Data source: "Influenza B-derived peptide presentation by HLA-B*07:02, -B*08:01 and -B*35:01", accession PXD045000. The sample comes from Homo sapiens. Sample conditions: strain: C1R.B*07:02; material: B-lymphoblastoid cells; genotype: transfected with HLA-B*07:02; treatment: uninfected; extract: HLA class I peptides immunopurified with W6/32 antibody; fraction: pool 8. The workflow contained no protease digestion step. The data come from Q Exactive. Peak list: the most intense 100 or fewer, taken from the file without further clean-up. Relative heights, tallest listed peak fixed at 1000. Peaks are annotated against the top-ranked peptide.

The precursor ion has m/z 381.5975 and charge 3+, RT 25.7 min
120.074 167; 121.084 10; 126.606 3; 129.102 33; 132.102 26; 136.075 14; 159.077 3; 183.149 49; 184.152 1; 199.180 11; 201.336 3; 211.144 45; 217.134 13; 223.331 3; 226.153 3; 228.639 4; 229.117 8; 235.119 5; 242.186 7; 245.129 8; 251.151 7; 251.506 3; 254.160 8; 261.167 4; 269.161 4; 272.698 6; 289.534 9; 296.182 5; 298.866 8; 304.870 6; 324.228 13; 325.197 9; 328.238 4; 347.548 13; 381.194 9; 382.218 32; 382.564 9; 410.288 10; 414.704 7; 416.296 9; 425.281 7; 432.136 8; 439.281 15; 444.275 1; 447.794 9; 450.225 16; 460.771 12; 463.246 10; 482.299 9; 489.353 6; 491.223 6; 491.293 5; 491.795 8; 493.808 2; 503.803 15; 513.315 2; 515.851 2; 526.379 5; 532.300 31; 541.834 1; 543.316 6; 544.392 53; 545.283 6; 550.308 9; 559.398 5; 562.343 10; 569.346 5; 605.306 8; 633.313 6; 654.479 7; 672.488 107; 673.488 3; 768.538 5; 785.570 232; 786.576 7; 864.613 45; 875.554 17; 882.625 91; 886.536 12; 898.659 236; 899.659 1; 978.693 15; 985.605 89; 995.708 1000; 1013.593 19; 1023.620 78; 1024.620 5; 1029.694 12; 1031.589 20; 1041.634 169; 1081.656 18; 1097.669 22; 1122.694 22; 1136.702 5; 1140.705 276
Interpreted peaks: 132.102 -> y1, 416.296 -> y3, 544.392 -> y4, 272.698 -> y4 2+, 672.488 -> y5, 785.570 -> y6, 898.659 -> y7, 995.708 -> y8, 245.129 -> b2, 242.186 -> y2-H2O, 526.379 -> y4-H2O, 328.238 -> y5-NH3 2+, 768.538 -> y6-NH3, 217.134 -> a2, 183.149 -> internal PL-CO, 211.144 -> internal PL, 324.228 -> internal PLL, 184.152 -> internal PL-CO iso1, 673.488 -> y5 iso1, 786.576 -> y6 iso1, 899.659 -> y7 iso1
Candidates, best first:
1. FPLLKKRKL: confident
Chemical formula: C56H99N15O10; Precursor error: +0.6 ppm; Backbone bonds with an ion: 7 of 8; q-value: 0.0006; Source protein: Activity-dependent neuroprotector homeobox protein (ADNP, Q9H2P0); Position in protein: 724-732; Taxon: Homo sapiens; Neutral mass: 1141.771 Da; Order not shown by the fragments: R7-K8